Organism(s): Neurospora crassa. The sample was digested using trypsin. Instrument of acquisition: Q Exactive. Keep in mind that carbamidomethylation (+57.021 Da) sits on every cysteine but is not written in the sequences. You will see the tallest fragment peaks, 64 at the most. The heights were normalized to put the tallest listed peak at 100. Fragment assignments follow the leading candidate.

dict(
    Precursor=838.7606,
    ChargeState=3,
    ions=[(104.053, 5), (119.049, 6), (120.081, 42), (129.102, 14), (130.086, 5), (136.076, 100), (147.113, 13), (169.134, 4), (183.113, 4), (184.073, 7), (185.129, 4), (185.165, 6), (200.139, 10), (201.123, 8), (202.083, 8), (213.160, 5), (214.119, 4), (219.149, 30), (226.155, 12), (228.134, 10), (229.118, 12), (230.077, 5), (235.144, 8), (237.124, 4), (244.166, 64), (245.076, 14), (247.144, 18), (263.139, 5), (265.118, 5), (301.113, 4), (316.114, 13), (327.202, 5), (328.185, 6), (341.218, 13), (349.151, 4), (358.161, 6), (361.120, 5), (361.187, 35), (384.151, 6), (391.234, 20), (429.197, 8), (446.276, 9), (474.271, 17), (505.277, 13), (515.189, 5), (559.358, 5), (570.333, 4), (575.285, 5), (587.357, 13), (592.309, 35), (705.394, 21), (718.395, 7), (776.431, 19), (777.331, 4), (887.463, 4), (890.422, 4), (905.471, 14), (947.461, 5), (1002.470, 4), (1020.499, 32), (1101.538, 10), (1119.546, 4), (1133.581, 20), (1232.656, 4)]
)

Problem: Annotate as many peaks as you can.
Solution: 136.076 is immonium Y | 244.166 is y2 | 120.081 is immonium F | 361.187 is b3 | 592.309 is y5 | 1020.499 is y9 | 219.149 is a2 | 705.394 is y6 | 1133.581 is y10 | 391.234 is y3 | 776.431 is y7 | 247.144 is b2 | 474.271 is b4 | 245.076 is int DE | 129.102 is y1-H2O | 905.471 is y8 | 316.114 is int DEA | 147.113 is y1 | 587.357 is b5 | 505.277 is y4 | 341.218 is int NLL | 226.155 is y2-H2O | 229.118 is int LD | 1101.538 is b10-H2O | 200.139 is int NL-CO | 228.134 is int NL | 446.276 is a4 | 235.144 is int YV-CO | 202.083 is int SN | 429.197 is int LDEA | 201.123 is int LS | 718.395 is b6 | 184.073 is int SN-H2O | 185.165 is int VL-CO | 358.161 is int LDE | 328.185 is int VLD | 361.120 is int MND | 263.139 is int YV | 104.053 is immonium M | 575.285 is y5-NH3 | 213.160 is int VL | 130.086 is y1-NH3 | 230.077 is int ND | 559.358 is a5 | 265.118 is int TY | 327.202 is int VNL | 947.461 is b8 | 890.422 is y16-NH3++ | 237.124 is int TY-CO | 570.333 is b5-NH3 | 183.113 is int LS-H2O | 185.129 is int AL | 349.151 is int SNF | 1232.656 is y11 | 1119.546 is b10 | 214.119 is int VN | 301.113 is int NDA | 887.463 is y8-H2O

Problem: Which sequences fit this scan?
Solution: FVNLLMNDATYVLDEALSNFPK (0.99)

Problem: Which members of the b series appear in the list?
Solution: b2, b3, b4, b5, b6, b8 and b10.

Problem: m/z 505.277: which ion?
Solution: That's y4 at m/z 505.277, in other words the last 4 residues (NFPK), charge 1+.

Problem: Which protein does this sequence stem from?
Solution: Ubiquitin conjugation factor E4 (NCU03357, V5IN07), residues 800 to 821.